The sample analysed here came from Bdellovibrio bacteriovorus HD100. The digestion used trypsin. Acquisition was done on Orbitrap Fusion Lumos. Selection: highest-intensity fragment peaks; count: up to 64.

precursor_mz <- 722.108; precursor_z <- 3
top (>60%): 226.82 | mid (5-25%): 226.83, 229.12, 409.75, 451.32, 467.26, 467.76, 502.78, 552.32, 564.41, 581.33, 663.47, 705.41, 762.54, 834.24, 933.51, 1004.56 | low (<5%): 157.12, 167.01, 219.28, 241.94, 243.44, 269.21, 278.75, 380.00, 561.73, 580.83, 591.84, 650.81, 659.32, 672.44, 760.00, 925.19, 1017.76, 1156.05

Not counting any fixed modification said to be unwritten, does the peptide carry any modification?
Yes, this peptide has a TMTpro tag on the N-terminus and a TMTpro tag on K15.

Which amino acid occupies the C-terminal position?
That is lysine (K).

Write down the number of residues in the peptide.
A total of 15 residues.

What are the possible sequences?
(tmtpro)-VDSVLDAVGELVVLK(tmtpro), probability 99%

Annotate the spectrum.
y(1) = 451.32 | b(4) = 705.41 | y(3) = 663.47 | b(7) = 1004.56 | y(2) = 564.41 | b(6) = 933.51 | y(4) = 762.54

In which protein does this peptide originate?
histidine kinase (cheA, Q6MHS1), residues 271 to 285.